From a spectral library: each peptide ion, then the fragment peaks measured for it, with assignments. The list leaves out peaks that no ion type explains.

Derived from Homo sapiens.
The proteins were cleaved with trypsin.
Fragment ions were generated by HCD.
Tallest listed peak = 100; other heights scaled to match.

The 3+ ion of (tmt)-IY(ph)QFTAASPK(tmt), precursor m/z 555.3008
101.071	7	immonium Q
120.081	85	immonium F
136.075	7	immonium Y
143.081	6	int AA
145.097	5	int TA-CO
173.092	7	int TA
216.042	24	immonium Y(ph)
230.169	76	intact tag
237.167	41	y(2)++
315.258	10	a(1)+
343.253	26	b(1)+
376.274	56	y(1)+
473.327	100	y(2)+
560.359	24	y(3)+
586.282	35	b(2)+
613.385	6	y(4)-H2O+
631.396	18	y(4)+
686.347	16	a(3)+
702.431	10	y(5)+
714.341	69	b(3)+
833.411	10	a(4)+
861.409	20	b(4)+
944.445	19	b(5)-H2O+
Estimated probability: 99%

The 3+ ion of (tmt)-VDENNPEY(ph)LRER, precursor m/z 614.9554
102.055	36	immonium E
112.087	27	immonium R-NH3
136.075	25	immonium Y
175.118	72	y(1)+
216.041	33	immonium Y(ph)
230.169	100	intact tag
287.176	26	y(4)++
301.243	16	a(1)+
329.238	25	b(1)+
444.264	74	b(2)+
470.130	19	int PEY(ph)
521.738	80	y(7)++
545.312	18	a(3)+
573.307	46	b(3)+
687.350	65	b(4)+
773.395	16	a(5)+
784.365	19	b(5)-NH3+
801.391	40	b(5)+
816.373	27	y(5)+
1042.465	21	y(7)+
Estimated probability: 99%

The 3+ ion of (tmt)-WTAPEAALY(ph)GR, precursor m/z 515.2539
136.075	10	immonium Y
175.118	16	y(1)+
216.042	17	immonium Y(ph)
230.170	63	intact tag
232.140	16	y(2)+
416.249	21	b(1)+
475.168	56	y(3)+
499.284	22	b(2)-H2O+
517.295	46	b(2)+
560.338	12	a(3)+
588.253	52	y(4)+
588.332	100	b(3)+
659.289	37	y(5)+
730.326	35	y(6)+
786.432	11	a(5)+
814.426	39	b(5)+
841.356	20	y(7)-H2O+
859.367	11	y(7)+
885.463	18	b(6)+
Estimated probability: 99%

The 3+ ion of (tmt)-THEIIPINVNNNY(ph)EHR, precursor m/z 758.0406
102.055	6	immonium E
110.071	5	immonium H
112.087	5	immonium R-NH3
158.092	5	y(1)-NH3+
175.118	27	y(1)+
183.149	36	int IP-CO
186.123	10	int NV-CO
211.143	16	int IP
214.118	5	int NV
230.169	15	intact tag
234.641	9	b(2)++
299.162	74	b(3)++
312.177	17	y(2)+
325.186	37	int PIN
331.216	5	b(1)+
355.704	62	b(4)++
403.239	5	b(5)-H2O++
412.246	22	b(5)++
424.253	6	int PINV
460.772	14	b(6)++
468.275	24	b(2)+
569.322	8	a(3)+
597.317	100	b(3)+
682.407	14	a(4)+
684.247	11	y(4)+
710.401	94	b(4)+
795.491	10	a(5)+
798.291	14	y(5)+
823.485	86	b(5)+
912.333	13	y(6)+
1009.348	15	y(7)-NH3+
1026.375	30	y(7)+
1125.445	12	y(8)+
1222.461	10	y(9)-NH3+
1239.485	16	y(9)+
1432.590	5	y(11)-NH3+
1449.621	13	y(11)+
Estimated probability: 99%